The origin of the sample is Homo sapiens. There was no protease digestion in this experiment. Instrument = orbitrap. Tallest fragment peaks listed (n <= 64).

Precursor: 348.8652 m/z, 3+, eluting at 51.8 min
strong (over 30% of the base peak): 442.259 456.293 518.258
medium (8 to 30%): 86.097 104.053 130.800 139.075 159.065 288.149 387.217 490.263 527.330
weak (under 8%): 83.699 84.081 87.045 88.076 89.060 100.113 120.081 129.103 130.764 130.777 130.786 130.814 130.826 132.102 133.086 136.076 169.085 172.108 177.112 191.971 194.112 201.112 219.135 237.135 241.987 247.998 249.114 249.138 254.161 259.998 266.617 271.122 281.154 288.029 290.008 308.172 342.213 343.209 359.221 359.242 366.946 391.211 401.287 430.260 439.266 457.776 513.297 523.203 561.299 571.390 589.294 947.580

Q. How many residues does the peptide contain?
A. Residues: 9.

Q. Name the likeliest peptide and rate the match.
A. MRVMAPRAL
Chance of being right: 0.99

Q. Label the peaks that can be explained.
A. [(132.102, "y1"), (359.242, "y3"), (456.293, "y4"), (527.330, "y5"), (288.149, "b2"), (387.217, "b3"), (194.112, "b3++"), (518.258, "b4"), (589.294, "b5"), (342.213, "y3-NH3"), (439.266, "y4-NH3"), (271.122, "b2-NH3"), (359.221, "a3"), (490.263, "a4"), (561.299, "a5"), (254.161, "internal PR"), (86.097, "imm. L/I"), (104.053, "imm. M")]

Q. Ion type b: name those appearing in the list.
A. b2, b3, b4 and b5.